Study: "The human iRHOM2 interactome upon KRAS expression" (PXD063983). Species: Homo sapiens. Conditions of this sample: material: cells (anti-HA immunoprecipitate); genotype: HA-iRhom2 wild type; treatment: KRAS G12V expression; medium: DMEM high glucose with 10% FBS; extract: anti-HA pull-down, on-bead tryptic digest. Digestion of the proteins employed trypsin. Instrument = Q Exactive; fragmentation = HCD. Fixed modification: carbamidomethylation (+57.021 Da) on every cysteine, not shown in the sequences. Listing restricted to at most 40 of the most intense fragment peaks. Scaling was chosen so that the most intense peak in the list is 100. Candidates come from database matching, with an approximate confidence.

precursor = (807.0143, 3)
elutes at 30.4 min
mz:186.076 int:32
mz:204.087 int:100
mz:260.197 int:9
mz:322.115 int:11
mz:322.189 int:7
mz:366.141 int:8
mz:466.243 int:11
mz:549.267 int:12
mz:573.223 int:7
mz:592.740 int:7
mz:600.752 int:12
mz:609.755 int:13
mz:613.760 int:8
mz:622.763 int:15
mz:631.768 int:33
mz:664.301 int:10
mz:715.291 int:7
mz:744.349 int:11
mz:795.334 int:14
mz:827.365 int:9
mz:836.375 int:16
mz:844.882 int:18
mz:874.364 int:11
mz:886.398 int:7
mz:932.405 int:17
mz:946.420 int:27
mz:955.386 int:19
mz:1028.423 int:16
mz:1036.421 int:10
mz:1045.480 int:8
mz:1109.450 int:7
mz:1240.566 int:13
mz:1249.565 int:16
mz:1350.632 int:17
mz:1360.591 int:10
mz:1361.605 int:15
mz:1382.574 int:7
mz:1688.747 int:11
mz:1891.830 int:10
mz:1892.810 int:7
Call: SN[+730.2644]HTGFLHMDCEIK (probable, 90%)
Modified residues: an N-glycan of composition HexNAc2Hex2 on N2
Theoretical neutral mass: 2418.0091 Da
Bonds covered: 9 of 13
Protein's organism: Homo sapiens
Residues whose order the peaks leave open: S1-N2, G5-F6, C11-E12, I13-K14
Peak annotations:
186.076 oxonium HexNAc-H2O
204.087 oxonium HexNAc
260.197 y2
322.115 b3-NH3
366.141 oxonium HexHexNAc
549.267 y4
664.301 y5
715.291 b12^2+
744.349 y12^2+
795.334 y6
844.882 Y0^2+
932.405 y7
946.420 Y1^2+
1045.480 y8
1249.565 y10
1350.632 y11
1688.747 Y0
1891.830 Y1